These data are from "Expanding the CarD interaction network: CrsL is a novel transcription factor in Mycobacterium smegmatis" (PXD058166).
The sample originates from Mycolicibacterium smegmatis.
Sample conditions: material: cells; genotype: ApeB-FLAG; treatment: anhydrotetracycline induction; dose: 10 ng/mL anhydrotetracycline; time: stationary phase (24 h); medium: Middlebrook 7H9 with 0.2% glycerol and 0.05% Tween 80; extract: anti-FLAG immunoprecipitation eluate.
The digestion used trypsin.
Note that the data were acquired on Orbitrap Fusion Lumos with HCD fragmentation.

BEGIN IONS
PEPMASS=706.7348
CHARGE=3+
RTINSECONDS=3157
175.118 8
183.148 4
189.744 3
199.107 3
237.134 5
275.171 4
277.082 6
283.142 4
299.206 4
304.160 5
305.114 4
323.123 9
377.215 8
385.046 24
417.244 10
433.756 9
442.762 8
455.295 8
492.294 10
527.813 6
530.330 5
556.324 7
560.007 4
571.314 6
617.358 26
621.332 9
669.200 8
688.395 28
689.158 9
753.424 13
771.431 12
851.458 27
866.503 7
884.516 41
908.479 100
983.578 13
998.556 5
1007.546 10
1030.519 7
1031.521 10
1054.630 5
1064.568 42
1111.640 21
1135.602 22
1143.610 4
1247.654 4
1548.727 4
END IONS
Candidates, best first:
#1 KAAAITAGSLVAGVGYASLIER	0.99
PTMs: none
Mass error: -0.9 ppm
Intensity explained: 75%
Bond coverage: 14 of 21
Precursor neutral mass: 2117.183 Da
Order taken from the database: K1-I5, T6-S9
Identified fragments: y1+ (175.118), y2+ (304.160), b9-H2O++ (377.215), y3+ (417.244), b10-H2O++ (433.756), b10++ (442.762), b5+ (455.295), b11++ (492.294), b12++ (527.813), y4+ (530.330), b13++ (556.324), y5+ (617.358), y6+ (688.395), b9-H2O+ (753.424), b9+ (771.431), y7+ (851.458), b10-H2O+ (866.503), b10+ (884.516), y8+ (908.479), b11+ (983.578), y9+ (1007.546), y10+ (1064.568), b13+ (1111.640), y11+ (1135.602)